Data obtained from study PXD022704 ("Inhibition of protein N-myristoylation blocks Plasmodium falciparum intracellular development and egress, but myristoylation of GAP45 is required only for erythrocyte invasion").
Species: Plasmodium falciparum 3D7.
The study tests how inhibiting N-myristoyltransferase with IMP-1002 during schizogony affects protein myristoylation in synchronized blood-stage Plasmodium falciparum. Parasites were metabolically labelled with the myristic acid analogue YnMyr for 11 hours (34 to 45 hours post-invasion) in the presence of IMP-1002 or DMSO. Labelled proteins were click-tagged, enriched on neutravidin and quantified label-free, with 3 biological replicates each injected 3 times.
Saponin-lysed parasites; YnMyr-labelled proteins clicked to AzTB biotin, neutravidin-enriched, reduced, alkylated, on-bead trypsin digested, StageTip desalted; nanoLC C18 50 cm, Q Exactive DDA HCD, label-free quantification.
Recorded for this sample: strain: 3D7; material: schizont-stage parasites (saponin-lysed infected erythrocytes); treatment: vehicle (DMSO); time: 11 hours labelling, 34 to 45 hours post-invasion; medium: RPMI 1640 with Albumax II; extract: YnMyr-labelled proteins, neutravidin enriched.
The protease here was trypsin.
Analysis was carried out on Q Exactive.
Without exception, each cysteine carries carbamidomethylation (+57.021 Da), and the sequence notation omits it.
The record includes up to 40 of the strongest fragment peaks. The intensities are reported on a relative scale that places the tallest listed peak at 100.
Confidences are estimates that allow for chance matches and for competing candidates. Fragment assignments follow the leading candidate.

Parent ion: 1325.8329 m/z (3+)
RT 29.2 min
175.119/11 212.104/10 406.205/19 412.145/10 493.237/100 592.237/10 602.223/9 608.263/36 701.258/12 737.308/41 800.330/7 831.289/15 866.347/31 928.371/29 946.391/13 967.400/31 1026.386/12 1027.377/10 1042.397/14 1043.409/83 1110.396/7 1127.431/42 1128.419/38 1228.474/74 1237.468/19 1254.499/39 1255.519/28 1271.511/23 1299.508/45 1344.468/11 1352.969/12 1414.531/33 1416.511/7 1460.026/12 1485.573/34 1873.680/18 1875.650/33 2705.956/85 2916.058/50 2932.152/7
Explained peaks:
  175.119 y1 +R
  406.205 y4 +GSS
  493.237 y5 +S
  608.263 y6 +D
  737.308 y7 +E
  866.347 y8 +E
  967.400 y9 +T
  1127.431 y10 +C
  1228.474 y11 +T
  1299.508 y12 +A
  1414.531 y13 +D
  1485.573 y14 +A
  2916.058 y27
  946.391 b8
  1110.396 y10-17
  412.145 b4-18
  701.258 b6-17
  800.330 b7-17
  928.371 b8-18
  1043.409 b9-17
  1254.499 b11-18
  1042.397 b18-18^2
  1416.511 b26-17^2
  212.104 int(NP)
  602.223 int(PTCNE)
Suggested sequence: QEGDKCVENPDPTCNENNGGCDADATCTEEDSGSSR [strong]
Modified residues: only the fixed ones
Monoisotopic mass: 3974.4803 Da
Precursor error: -0.9 ppm
Matched intensity: 70%
Cleavages seen: 14 of 35
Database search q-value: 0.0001
From protein: Merozoite surface protein 1 (MSP-1, Q25728)
Precursor neutral mass: 3974.477 Da
Stretches of unproven order: Q1-E8, P10-D22, G33-S35